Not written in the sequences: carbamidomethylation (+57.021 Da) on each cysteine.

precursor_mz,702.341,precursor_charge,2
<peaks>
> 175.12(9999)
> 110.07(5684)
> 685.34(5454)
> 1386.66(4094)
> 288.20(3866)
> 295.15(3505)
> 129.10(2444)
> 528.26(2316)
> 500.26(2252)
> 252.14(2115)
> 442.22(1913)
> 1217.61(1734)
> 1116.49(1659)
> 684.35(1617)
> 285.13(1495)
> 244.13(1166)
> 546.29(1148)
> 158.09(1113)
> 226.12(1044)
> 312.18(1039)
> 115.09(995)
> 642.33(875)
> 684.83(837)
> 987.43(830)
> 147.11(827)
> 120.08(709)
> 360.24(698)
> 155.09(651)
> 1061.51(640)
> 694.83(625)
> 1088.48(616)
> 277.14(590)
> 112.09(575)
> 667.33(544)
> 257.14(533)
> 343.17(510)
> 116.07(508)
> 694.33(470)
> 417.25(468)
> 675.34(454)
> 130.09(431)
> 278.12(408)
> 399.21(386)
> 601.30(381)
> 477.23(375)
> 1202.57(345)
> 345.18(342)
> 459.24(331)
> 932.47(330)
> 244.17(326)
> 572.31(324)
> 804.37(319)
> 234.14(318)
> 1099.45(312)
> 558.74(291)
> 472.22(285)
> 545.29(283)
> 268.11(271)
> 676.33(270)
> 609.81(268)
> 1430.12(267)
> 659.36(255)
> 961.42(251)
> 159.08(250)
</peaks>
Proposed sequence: GEREKEEEEIR
Confidence: 0.99
Calculated mass: 1402.6688 Da
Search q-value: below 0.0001
Neutral mass: 1402.667 Da
Order not fixed by the main ion series: G1-E2
Peak identities: [(175.12, "y1 +R"), (288.20, "y2 +I"), (417.25, "y3 +E"), (546.29, "y4 +E"), (675.34, "y5 +E"), (804.37, "y6 +E"), (932.47, "y7 +K"), (1061.51, "y8 +E"), (1217.61, "y9 +R"), (343.17, "b3 +GER"), (472.22, "b4 +E"), (987.43, "b8"), (1116.49, "b9 +E"), (558.74, "b9++"), (158.09, "y1-NH3"), (1099.45, "b9-NH3"), (159.08, "a2"), (1088.48, "a9"), (112.09, "imm. R-NH3")]

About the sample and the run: The sample originates from Schistosoma mansoni. Experimental condition: material: male posterior third (back end); time: adult, 45 days after mouse infection; sex: male. Proteolytic enzyme: trypsin.